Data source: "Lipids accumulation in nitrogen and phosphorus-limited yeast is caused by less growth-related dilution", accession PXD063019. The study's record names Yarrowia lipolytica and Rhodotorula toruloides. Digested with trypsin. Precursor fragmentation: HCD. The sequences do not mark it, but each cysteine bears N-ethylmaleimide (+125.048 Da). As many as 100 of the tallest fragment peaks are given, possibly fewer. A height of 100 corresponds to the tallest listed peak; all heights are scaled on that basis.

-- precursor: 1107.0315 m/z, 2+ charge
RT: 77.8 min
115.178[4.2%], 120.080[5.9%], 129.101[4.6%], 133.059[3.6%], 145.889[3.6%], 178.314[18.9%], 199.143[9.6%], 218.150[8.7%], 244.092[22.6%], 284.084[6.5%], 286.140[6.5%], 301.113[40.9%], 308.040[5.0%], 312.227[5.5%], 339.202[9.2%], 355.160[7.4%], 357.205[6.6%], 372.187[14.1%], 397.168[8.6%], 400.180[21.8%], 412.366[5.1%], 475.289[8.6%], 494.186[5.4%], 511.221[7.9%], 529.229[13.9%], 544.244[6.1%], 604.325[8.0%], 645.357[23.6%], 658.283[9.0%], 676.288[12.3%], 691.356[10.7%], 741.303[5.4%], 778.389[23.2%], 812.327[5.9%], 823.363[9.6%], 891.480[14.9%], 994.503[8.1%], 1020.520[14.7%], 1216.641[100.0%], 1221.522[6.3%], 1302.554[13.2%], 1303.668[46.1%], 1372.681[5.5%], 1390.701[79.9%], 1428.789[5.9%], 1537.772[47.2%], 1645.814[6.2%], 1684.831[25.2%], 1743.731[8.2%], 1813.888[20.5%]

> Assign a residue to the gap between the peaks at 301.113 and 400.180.
Spacing 99.067 -> valine (V), residue mass 99.068.

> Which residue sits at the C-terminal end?
Lysine, symbol K.

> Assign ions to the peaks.
218.150 (y2 +AK), 475.289 (y5 +GTV), 604.325 (y6 +E), 691.356 (y7 +S), 778.389 (y8 +S), 891.480 (y9 +L), 1020.520 (y10 +E), 1216.641 (y12 +PV), 1303.668 (y13 +S), 1390.701 (y14 +S), 1537.772 (y15 +F), 1684.831 (y16 +F), 1813.888 (y17 +E), 244.092 (b2 +DQ), 301.113 (b3 +G), 400.180 (b4 +V), 529.229 (b5 +E), 676.288 (b6 +F), 823.363 (b7 +F), 129.101 (y1-H2O), 1372.681 (y14-H2O), 284.084 (b3-NH3), 511.221 (b5-H2O), 658.283 (b6-H2O), 372.187 (a4), 286.140 (internal-GVE), 120.080 (Imm-F)

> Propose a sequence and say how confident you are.
DQGVEFFSSPVELSSEGTVAK, 99%

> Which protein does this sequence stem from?
malate dehydrogenase (FGENESH: predicted gene_15.109, A0A0K3CQJ5, Rhodotorula toruloides), residues 2373 to 2393; number of other genes with the same peptide: 2.

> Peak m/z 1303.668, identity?
m/z 1303.668 corresponds to y13, i.e. the last 13 residues (SPVELSSEGTVAK), charge 1+.

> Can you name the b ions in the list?
b2, b3, b4, b5, b6 and b7.

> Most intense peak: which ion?
The identity of the m/z 1216.641 peak is y12: the last 12 residues (PVELSSEGTVAK), charge 1+.